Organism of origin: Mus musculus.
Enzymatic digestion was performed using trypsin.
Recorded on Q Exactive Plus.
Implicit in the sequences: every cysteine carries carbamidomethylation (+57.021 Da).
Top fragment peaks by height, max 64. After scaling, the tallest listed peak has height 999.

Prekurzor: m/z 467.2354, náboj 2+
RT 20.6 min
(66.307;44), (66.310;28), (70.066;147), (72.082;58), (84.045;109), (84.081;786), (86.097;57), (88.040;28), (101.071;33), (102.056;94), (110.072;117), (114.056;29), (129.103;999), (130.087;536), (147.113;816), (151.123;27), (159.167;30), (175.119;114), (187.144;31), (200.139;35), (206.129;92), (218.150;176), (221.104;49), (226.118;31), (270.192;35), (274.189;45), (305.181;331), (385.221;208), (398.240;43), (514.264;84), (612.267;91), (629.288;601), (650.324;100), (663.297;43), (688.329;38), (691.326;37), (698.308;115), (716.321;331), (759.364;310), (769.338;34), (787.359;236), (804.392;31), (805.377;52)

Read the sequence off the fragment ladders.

The precursor appears at m/z 467.2354 with charge 2+; its neutral mass is 932.456 Da.

y series from the C-terminal end, starting value H2O + H+ (19.018):
y1 147.113: +128.095 = K
y2 218.150: +71.037 = A
y3 305.181: +87.031 = S
What remains between the final y ion and the whole peptide (MH+)? 628.28 = residues left unassigned

b ions: N-terminus first, starting mass one proton (1.007):
b2 270.192: +269.185 = a gap that fits L/I + R (order open)
b3 385.221: +115.029 = D
b4 514.264: +129.043 = E
b5 629.288: +115.024 = D
b6 716.321: +87.033 = S
b7 787.359: +71.038 = A
Step from the last b ion to MH+ less water: 128.09 = K

So far the sequence reads [gap 269.185]DEDSAK, with masses in place of the unread parts.

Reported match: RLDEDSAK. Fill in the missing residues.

269.185 = RL (calculated 269.185)
Its calculated mass is 932.456 Da, and the precursor gives 932.456.

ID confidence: 99%
Matched peaks: Imm-E-H2O 84.045 | Imm-K-NH3 84.081 | Imm-L/I 86.097 | Imm-D 88.040 | Imm-E 102.056 | y1-H2O+ 129.103 | y1-NH3+ 130.087 | y1+ 147.113 | y2-H2O+ 200.139 | y2+ 218.150 | b2+ 270.192 | y3+ 305.181 | b3+ 385.221 | b4+ 514.264 | b5-NH3+ 612.267 | b5+ 629.288 | a6+ 688.329 | b6-H2O+ 698.308 | b6+ 716.321 | y7-H2O+ 759.364 | b7-H2O+ 769.338 | b7+ 787.359